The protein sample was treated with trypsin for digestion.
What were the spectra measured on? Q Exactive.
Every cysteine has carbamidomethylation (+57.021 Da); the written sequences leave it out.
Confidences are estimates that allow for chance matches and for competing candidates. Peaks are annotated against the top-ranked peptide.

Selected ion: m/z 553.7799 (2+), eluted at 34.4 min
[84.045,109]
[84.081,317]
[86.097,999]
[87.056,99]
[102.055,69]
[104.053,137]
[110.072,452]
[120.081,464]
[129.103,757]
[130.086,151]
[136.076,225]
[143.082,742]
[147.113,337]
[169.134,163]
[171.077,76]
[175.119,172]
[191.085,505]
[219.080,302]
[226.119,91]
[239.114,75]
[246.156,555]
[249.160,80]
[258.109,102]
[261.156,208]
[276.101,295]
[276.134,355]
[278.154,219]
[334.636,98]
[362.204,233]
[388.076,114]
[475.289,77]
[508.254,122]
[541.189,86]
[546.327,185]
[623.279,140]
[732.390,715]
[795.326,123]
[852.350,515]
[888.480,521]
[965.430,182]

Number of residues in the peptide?
11 residues in total.

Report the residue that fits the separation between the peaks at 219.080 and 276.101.
Peak-to-peak difference 57.021; matches glycine (G), residue mass 57.021.

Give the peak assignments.
147.113 -> y_1 +K | 261.156 -> y_2 +N | 362.204 -> y_3 +T | 475.289 -> y_4 +L | 546.327 -> y_5 +A | 732.390 -> y_7 +GE | 888.480 -> y_9 +GV | 219.080 -> b_2 +SM | 276.101 -> b_3 +G | 129.103 -> y_1-H2O | 130.086 -> y_1-NH3 | 191.085 -> a_2 | 258.109 -> int(GEA) | 84.045 -> imm. E-H2O | 84.081 -> imm. K-NH3 | 86.097 -> imm. L/I | 87.056 -> imm. N | 102.055 -> imm. E | 104.053 -> imm. M

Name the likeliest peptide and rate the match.
SMGVGEALTNK [secure]

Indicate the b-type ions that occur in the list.
b2 and b3.

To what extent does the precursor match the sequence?
The calculated m/z comes out at 553.7792, for an error of +1.3 ppm.

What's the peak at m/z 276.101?
The annotation at m/z 276.101 is b_3, which stands for the first 3 residues (SMG), charge 1+.